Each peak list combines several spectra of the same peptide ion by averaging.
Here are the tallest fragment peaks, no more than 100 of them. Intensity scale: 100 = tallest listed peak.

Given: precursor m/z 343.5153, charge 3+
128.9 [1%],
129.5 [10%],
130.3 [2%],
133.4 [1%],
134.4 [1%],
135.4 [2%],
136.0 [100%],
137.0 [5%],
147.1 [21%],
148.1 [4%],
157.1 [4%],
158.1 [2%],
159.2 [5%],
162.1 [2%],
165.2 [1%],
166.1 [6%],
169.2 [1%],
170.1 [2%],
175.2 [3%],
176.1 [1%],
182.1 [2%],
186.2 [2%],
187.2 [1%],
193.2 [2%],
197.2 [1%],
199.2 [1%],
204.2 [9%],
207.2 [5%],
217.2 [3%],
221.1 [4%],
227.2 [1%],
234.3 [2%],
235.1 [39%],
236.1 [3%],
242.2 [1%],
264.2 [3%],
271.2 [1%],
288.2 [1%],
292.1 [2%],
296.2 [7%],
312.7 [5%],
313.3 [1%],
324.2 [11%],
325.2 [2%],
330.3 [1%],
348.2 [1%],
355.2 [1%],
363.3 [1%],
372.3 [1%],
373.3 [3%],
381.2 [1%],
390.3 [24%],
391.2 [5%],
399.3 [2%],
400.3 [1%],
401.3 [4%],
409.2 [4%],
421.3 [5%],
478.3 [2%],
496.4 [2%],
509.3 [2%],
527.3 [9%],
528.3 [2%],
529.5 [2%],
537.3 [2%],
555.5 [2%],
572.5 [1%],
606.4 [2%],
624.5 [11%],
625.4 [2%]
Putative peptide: YGAIPHWGK (99%)
PTMs: none; Theoretical neutral mass: 1027.5240 Da; Backbone bonds with an ion: 6 of 8; Stretches of unproven order: Y1-G2, A3-I4
Explained peaks:
Imm-Y: 136.0
y1: 147.1
Imm-W: 159.2
y2-18: 186.2
a2: 193.2
y2: 204.2
b2: 221.1
y5^2+: 312.7
y3: 390.3
y3 isotope: 391.2
y4: 527.3
y4 isotope: 528.3
y5: 624.5
y5 isotope: 625.4

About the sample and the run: Material from Zea mays was analysed. Fragmentation was carried out by HCD. MS2 resolution: low (0.5 m/z tolerance).